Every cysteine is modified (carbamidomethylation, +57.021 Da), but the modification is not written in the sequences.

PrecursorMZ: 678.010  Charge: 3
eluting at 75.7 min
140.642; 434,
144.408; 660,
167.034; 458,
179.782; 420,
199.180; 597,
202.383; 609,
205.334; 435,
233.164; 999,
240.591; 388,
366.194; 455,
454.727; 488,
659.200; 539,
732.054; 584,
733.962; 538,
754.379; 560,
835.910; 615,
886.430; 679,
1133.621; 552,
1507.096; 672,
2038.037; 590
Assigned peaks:
| m/z | ion |
|---|---|
| 366.194 | y7++ |
| 754.379 | y14++ |
| 835.910 | y15++ +Y |
| 886.430 | y16++ +T |
| 233.164 | a2 |
Match: LFTYTYSTAPRPSIDGSR
Probability correct: 60%
Measured neutral mass: 2031.008 Da

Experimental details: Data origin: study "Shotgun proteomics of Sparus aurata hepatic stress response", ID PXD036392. Organism: Sparus aurata. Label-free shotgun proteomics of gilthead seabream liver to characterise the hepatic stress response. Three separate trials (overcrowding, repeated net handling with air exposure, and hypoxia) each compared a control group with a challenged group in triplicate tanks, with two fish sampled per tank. The sample: material: liver; trial: overcrowding; time: 54 days. Peptides were generated by digestion with trypsin. Note that the instrument was Q Exactive.